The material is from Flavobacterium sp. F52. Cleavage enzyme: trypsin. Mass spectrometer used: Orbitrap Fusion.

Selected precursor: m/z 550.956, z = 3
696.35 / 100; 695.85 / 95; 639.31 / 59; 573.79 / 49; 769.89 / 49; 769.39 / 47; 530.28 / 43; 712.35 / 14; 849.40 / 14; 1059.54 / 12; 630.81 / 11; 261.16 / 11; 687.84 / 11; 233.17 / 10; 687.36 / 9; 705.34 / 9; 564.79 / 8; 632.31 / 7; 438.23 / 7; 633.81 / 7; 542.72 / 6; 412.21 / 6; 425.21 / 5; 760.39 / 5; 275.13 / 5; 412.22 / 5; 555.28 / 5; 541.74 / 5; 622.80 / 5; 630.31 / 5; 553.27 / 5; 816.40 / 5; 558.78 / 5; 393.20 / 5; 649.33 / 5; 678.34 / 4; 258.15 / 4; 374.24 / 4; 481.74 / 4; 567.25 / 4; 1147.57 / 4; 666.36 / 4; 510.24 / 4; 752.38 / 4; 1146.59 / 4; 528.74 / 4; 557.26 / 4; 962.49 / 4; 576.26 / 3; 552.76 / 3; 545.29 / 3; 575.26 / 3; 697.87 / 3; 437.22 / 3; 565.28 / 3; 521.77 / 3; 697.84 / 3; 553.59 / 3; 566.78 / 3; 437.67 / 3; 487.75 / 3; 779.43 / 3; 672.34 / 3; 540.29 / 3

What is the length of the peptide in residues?
13 residues in total.

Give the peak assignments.
438.23 → y3 +YQK
712.35 → y5 +HH
849.40 → y6 +H
425.21 → y6^2
962.49 → y7 +L
481.74 → y7^2
1059.54 → y8 +P
530.28 → y8^2
1146.59 → y9 +S
573.79 → y9^2
639.31 → y10^2 +M
695.85 → y11^2 +L
769.39 → y12^2 +F
261.16 → b2 +IF
374.24 → b3 +L
258.15 → y2-17
521.77 → y8-17^2
564.79 → y9-18^2
565.28 → y9-17^2
630.31 → y10-18^2
630.81 → y10-17^2
760.39 → y12-18^2
233.17 → a2
545.29 → prec-17^3
275.13 → int(HH)
696.35 → y11^2 isotope
769.89 → y12^2 isotope

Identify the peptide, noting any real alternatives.
- IFLMSPLHHHYQK (confident, 99%)

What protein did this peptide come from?
Phospho-N-acetylmuramoyl-pentapeptide-transferase (mraY, A0AA94F098, Flavobacterium columnare), residues 367 to 379; number of other genes with the same peptide: 1.